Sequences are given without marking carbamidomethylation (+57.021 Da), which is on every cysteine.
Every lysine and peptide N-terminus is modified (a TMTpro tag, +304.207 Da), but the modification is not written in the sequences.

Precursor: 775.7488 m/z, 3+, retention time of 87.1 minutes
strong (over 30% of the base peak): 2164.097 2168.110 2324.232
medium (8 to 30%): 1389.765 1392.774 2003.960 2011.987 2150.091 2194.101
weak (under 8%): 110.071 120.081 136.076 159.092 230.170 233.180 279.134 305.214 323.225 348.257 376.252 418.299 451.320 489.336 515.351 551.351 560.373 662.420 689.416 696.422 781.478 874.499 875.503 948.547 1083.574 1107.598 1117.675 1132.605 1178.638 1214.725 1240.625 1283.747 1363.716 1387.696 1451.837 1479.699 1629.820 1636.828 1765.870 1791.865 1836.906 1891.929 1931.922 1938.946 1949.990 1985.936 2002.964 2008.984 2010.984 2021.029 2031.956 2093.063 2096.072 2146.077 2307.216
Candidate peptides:
1. ALAESWNAAFLESSAK with a sodium ion in place of a proton (+21.982 Da) (unlocalised) [40%]
Neutral mass: 2324.225 Da
Matched peaks:
b1	376.252
y1	451.320
y12	1636.828
y15	1949.990
whole tag	305.214
b4	689.416
imm. F	120.081
y14	1836.906
b12	1629.820
b2	489.336
y4	696.422
a1	348.257
b3	560.373
y13	1765.870
y10	1363.716
y7	1107.598
y8	1178.638
imm. W	159.092

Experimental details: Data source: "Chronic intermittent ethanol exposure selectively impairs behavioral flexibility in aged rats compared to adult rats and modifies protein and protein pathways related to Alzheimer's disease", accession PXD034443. Sample: Rattus norvegicus. The sample: material: hippocampus; time: aged (70 weeks old at start); tmt mix: ethanol gavage and water gavage rats; fraction: 9. enzyme=trypsin. MS/MS acquired on Q Exactive HF.